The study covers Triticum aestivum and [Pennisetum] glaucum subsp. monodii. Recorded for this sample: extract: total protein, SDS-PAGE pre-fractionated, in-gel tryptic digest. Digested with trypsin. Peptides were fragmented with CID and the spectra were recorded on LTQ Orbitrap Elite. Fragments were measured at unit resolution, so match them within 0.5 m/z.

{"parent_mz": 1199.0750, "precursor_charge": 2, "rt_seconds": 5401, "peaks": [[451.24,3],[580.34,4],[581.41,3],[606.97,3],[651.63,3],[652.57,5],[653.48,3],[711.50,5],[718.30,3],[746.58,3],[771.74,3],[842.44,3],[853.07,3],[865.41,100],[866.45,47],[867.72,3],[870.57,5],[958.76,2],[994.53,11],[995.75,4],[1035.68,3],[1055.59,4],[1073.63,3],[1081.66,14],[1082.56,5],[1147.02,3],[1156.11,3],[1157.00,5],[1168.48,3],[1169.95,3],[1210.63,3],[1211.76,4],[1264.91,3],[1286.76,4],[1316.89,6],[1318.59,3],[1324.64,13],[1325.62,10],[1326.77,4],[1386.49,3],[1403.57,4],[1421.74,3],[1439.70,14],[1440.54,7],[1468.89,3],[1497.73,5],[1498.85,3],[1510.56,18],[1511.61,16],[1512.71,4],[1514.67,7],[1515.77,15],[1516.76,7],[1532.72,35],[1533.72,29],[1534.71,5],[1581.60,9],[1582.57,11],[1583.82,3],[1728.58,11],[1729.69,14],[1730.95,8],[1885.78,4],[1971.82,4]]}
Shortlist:
* VLVNSGVFAADNESEPGMELYR (prob. 99%)
Monoisotopic mass: 2396.1318 Da
Mass error: +1.5 ppm
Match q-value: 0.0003
From protein: O-methyltransferase domain-containing protein (LOC123154338, A0A3B6RCI1)
Location: 80-101
Fragment annotation:
451.24 y3
580.34 y4
651.63 b7-18
652.57 b7-17
653.48 b7-17 isotope
711.50 y5
865.41 y7
866.45 y7 isotope
870.57 b9-17
958.76 b10
994.53 y8
1055.59 b11-18
1073.63 b11
1081.66 y9
1082.56 y9 isotope
1210.63 y10
1316.89 b13
1324.64 y11
1325.62 y11 isotope
1403.57 b14
1421.74 y12-18
1439.70 y12
1440.54 y12 isotope
1510.56 y13
1511.61 y13 isotope
1514.67 b15-18
1515.77 b15-17
1516.76 b15-17 isotope
1532.72 b15
1533.72 b15 isotope
1581.60 y14
1728.58 y15
1971.82 y18